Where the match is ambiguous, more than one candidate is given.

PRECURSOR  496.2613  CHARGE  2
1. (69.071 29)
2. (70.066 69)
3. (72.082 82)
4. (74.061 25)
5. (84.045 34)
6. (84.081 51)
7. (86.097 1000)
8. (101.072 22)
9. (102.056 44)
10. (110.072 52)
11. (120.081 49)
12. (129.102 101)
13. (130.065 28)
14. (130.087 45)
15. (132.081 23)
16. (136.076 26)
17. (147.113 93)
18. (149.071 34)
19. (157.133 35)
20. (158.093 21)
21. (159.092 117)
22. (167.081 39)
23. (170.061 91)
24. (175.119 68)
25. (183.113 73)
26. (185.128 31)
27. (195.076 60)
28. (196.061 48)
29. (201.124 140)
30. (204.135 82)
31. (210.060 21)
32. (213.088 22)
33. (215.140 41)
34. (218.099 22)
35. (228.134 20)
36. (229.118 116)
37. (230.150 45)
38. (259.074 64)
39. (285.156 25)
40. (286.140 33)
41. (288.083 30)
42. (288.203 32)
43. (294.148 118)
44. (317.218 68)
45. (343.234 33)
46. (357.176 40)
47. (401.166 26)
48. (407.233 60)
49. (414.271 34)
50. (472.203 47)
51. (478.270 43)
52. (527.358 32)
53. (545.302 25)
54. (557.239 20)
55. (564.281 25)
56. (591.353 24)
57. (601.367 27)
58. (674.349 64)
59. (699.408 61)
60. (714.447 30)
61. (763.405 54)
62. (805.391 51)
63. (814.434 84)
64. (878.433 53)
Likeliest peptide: IDGDLALM(ox)K
Est. probability: 0.99
Mods: oxidation on M8 | Chemical formula: C42H74N10O15S | Monoisotopic mass: 990.5056 Da | Error: +2.5 ppm | Backbone bonds with an ion: 8 of 8 | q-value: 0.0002 | From protein: Peptidase S1 domain-containing protein (try-14, Q9GPA1)
Marked peaks: Imm-L/I = 86.097 | a2 = 201.124 | y2 = 294.148 | b2 = 229.118 | y1-18 = 129.102 | y1 = 147.113 | y8-64 = 814.434 | y7-64 = 699.408 | y3 = 407.233 | y7 = 763.405 | y8 = 878.433 | Imm-K-17 = 84.081 | y1-17 = 130.087 | y2-64 = 230.150 | y4 = 478.270 | internal GDLA = 357.176 | internal LA-28 = 157.133 | y4-64 = 414.271 | y3-64 = 343.234 | b3 = 286.140 | y5-64 = 527.358 | internal LA = 185.128 | internal DGD = 288.083 | b4 = 401.166 | y5 = 591.353

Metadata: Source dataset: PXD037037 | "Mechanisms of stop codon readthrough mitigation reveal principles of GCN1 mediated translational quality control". Species in the dataset: Caenorhabditis elegans and Homo sapiens. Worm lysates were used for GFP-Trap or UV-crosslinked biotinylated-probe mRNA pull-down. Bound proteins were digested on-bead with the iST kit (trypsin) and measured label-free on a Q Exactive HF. The digest was prepared with trypsin. Fragment spectra were generated by HCD and measured on Q Exactive HF.